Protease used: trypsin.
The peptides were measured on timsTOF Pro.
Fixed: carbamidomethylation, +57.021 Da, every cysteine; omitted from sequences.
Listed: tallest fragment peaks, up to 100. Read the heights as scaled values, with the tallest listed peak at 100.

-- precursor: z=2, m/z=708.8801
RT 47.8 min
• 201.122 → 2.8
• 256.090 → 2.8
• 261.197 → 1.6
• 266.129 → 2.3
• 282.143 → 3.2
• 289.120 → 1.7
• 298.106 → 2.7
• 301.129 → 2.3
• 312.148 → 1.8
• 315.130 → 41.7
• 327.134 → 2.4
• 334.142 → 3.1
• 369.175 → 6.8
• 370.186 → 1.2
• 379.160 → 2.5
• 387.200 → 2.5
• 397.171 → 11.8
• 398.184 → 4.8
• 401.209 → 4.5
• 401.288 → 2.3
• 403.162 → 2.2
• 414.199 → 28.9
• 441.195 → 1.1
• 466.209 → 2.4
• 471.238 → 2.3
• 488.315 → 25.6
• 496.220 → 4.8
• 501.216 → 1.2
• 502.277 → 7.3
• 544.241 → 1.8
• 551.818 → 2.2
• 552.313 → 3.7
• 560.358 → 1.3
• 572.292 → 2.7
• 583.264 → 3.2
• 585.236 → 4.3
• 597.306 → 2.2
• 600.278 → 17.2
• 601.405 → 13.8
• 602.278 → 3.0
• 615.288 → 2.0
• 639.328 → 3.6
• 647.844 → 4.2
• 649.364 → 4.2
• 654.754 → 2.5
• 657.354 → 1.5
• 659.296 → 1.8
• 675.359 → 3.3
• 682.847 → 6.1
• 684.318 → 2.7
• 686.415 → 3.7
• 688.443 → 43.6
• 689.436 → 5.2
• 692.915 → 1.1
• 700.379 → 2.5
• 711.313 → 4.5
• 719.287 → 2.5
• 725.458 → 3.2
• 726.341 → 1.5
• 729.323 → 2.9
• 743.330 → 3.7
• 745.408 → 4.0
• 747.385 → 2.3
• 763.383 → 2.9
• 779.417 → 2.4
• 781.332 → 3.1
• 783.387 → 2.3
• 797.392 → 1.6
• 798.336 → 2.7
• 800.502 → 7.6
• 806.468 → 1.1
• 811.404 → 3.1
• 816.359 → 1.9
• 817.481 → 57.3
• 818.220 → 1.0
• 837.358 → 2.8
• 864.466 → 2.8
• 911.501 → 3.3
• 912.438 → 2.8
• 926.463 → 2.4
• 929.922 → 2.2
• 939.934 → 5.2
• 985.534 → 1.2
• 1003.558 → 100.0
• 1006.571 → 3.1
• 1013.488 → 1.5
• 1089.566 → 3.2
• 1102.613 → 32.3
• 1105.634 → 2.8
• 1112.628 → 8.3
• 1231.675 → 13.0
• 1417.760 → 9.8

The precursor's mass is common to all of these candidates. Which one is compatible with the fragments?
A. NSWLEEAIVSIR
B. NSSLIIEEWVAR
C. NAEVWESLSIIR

C: NAEVWESLSIIR. Matched ions (b and y): 0 for A, 1 for B and 14 for C.

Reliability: almost certain
Assignments:
y8: 1003.558
y7: 817.481
y6: 688.443
b3: 315.130
b4: 414.199
y4: 488.315
b5: 600.278
y5: 601.405
y10: 1231.675
b4-NH3: 397.171
y8 2+: 502.277
b6-H2O: 711.313
b6: 729.323
internal SL: 201.122
b7-H2O: 798.336
b3-NH3: 298.106
y3: 401.288
internal WES: 403.162
y9 2+: 551.818
b7: 816.359
internal EVWE: 544.241